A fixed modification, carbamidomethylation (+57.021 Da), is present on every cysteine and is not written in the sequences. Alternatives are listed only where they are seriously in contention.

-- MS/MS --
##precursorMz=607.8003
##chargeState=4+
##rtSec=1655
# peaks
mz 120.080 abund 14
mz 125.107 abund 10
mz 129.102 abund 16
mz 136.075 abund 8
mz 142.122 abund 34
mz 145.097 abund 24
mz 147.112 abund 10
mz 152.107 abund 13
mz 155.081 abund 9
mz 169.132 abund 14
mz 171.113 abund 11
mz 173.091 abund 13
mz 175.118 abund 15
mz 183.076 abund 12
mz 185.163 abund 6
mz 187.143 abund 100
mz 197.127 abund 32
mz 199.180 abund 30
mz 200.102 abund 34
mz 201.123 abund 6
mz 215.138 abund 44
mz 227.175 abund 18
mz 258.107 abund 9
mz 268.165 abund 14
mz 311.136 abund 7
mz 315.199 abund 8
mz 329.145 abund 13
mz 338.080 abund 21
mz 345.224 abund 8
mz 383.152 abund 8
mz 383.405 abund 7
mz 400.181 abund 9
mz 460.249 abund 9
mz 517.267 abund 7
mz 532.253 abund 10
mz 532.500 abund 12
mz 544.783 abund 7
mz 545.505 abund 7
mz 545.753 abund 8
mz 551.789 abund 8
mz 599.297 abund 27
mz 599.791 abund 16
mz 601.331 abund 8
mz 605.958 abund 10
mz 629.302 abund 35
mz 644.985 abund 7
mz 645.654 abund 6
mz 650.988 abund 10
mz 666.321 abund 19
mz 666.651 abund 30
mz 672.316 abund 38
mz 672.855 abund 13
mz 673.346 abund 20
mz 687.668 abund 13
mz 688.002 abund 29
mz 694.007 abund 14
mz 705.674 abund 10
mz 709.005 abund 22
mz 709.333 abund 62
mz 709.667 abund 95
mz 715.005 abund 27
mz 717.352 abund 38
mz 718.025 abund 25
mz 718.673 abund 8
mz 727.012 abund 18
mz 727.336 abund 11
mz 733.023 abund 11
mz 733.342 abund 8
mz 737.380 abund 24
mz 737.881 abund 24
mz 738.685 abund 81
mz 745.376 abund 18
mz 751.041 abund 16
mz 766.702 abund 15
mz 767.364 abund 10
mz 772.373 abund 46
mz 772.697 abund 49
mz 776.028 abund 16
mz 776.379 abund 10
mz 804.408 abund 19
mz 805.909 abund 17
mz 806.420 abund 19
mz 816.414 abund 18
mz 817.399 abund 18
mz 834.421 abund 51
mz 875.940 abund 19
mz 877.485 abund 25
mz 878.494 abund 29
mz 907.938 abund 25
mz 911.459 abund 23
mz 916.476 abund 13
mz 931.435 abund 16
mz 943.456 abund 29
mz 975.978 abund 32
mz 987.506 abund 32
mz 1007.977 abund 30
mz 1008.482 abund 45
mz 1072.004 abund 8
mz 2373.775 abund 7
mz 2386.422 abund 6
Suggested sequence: LTAQEAM(+15.99)GHEYFRPVVEAHAR
Estimated confidence: 99%
Modifications: oxidation on M7
Chemical formula: C106H162N32O32S
Precursor mass error: -1.3 ppm
Explained intensity: 40%
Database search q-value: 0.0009
Species: Caenorhabditis elegans
Measured neutral mass: 2427.172 Da
Residues whose order the peaks leave open: Y11-A20
Labelled peaks: F immonium at 120.080, Y immonium at 136.075, y1 at 175.118, a2 at 187.143, b2-H2O at 197.127, b2 at 215.138, b3-H2O at 268.165, int(AQE-H2O) at 311.136, int(AQE) at 329.145, int(AQEA) at 400.181, y16^3 at 629.302, y17^3 at 672.316, y11^2 at 672.855, y18^3 at 715.005, y12^2 at 737.380, y12^2 M+1 at 737.881, y19^3 at 738.685, y20^3 at 772.373, y13^2 at 805.909, y14^2 at 834.421, y15-CH4SO^2 at 875.940, y15^2 at 907.938, y16-CH4SO^2 at 911.459, y16^2 at 943.456, y17-CH4SO^2 at 975.978, y17^2 at 1007.977, y17^2 M+1 at 1008.482, y18^2 at 1072.004

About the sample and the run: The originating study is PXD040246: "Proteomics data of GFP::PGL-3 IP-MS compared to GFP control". The biological source of the sample is Caenorhabditis elegans. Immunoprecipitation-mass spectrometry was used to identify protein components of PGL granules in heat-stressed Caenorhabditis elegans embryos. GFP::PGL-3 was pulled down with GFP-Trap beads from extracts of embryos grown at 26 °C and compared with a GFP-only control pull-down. Sample details: material: embryos; treatment: heat stress (26 °C); extract: GFP-Trap immunoprecipitation. Proteolytic enzyme: trypsin. Fragmentation by HCD; spectra measured on Orbitrap Exploris 480.